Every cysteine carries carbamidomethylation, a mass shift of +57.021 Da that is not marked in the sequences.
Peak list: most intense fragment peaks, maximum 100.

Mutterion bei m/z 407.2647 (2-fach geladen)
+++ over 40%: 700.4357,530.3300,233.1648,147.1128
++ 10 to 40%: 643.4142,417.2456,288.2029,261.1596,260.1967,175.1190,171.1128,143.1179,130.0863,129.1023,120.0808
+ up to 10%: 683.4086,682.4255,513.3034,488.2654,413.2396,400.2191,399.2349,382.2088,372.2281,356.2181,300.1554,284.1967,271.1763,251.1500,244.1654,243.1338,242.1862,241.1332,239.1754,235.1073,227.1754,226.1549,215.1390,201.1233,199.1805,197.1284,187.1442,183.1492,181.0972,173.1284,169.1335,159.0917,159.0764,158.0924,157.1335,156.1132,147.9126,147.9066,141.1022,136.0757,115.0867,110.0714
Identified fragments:
- 143.1179: a2
- 158.0924: y1-NH3
- 171.1128: b2
- 175.1190: y1
- 199.1805: internal-IL-CO
- 215.1390: internal-LE-CO
- 227.1754: internal-IL
- 243.1338: internal-LE
- 271.1763: y2-NH3
- 284.1967: b3
- 288.2029: y2
- 356.2181: internal-ILE
- 399.2349: y3-H2O
- 400.2191: y3-NH3
- 413.2396: internal-GILE
- 417.2456: y3
- 513.3034: y4-NH3
- 530.3300: y4
- 643.4142: y5
- 682.4255: y6-H2O
- 683.4086: y6-NH3
- 700.4357: y6
Plausible peptides: {"LGILELR": "99%"}
Modifications: none
Explained intensity: 49%
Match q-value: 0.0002
Neutral mass: 812.515 Da

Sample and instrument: Organisms in this study: Sulfurospirillum multivorans and Sulfurospirillum cavolei NBRC 109482. The peptides result from digestion with trypsin. Fragment spectra were generated by HCD and measured on Orbitrap Fusion.